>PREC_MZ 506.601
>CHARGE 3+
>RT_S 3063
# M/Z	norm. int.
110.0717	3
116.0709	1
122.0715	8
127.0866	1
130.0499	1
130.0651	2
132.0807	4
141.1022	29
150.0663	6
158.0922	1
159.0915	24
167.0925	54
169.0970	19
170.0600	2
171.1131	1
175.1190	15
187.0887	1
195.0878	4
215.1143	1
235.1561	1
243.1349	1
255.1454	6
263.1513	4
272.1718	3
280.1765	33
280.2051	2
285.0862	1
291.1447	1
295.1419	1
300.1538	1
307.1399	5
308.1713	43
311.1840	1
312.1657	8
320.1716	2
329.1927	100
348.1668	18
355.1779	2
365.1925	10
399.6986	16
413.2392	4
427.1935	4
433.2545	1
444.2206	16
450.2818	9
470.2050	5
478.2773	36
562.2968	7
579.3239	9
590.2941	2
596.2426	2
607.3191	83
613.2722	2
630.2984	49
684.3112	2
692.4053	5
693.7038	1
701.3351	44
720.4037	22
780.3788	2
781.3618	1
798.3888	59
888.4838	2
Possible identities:
- (cam)-HLGLEIPAWDGPR - leaning
- H(cam)LGLEIPAWDGPR - doubtful
These differ only in where the modification sits.
Protein match: NAD-dependent protein deacylase sirtuin-6 (SIRT6, Q8N6T7) | Protein positions: 268-280
Assigned peaks (first sequence):
329.1927  y3+
607.3191  b5+
798.3888  y7+
167.0925  a1+
630.2984  y5+
701.3351  y6+
308.1713  b2+
478.2773  b4+
280.1765  a2+
141.1022  int. PA-CO
159.0915  W immonium
720.4037  b6+
169.0970  int. PA
444.2206  y4+
399.6986  y7++
175.1190  y1+
365.1925  b3+
450.2818  a4+
579.3239  a5+
312.1657  y3-NH3+
255.1454  y2-NH3+
470.2050  int. PAWD
307.1399  y5-NH3++
692.4053  a6+
427.1935  y4-NH3+
195.0878  b1+
413.2392  int. LGLE
272.1718  y2+
110.0717  H immonium
684.3112  y6-NH3+
355.1779  int. PAW
613.2722  y5-NH3+
780.3788  y7-H2O+
311.1840  y3-H2O+
171.1131  int. LG
781.3618  y7-NH3+
158.0922  y1-NH3+
300.1538  int. GLE
243.1349  int. LE

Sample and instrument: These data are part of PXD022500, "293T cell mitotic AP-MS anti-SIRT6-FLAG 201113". Sample origin: Homo sapiens. The sample: strain: HEK293T; material: cells; treatment: paclitaxel (mitotic arrest); time: mitosis; medium: DMEM with 10% fetal bovine serum; extract: anti-FLAG immunoprecipitation, in-gel digest. Digestion: trypsin. The instrument in this experiment was Q Exactive HF; ions were fragmented by HCD.